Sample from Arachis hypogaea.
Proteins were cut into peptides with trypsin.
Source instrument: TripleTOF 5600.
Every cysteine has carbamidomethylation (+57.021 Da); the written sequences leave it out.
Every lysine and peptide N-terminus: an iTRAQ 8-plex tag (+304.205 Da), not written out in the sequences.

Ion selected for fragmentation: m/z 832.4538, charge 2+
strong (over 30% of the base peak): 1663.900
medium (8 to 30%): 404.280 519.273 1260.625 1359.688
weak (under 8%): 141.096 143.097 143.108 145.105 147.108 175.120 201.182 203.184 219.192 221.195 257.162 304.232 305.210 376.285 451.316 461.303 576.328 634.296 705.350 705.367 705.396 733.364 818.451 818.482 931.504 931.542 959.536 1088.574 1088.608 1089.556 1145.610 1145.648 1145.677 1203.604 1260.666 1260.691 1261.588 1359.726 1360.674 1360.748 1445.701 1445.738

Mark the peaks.
175.12: y1, 519.27: y5, 634.30: y6, 733.36: y7, 959.54: y9, 1088.57: y10, 1203.60: y11, 1260.63: y12, 404.28: b1, 461.30: b2, 576.33: b3, 705.37: b4, 818.45: b5, 931.54: b6, 1145.65: b8, 257.16: y2-NH3, 376.29: a1, 1663.90: prec, 305.21: whole tag

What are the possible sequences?
* VGDELLVDGGMVR	99%

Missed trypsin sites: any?
None present.

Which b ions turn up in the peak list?
b1, b2, b3, b4, b5, b6 and b8.

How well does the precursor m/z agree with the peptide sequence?
m/z (calc) = 832.4532; error = +0.8 ppm.

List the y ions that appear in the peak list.
y1, y5, y6, y7, y9, y10, y11 and y12.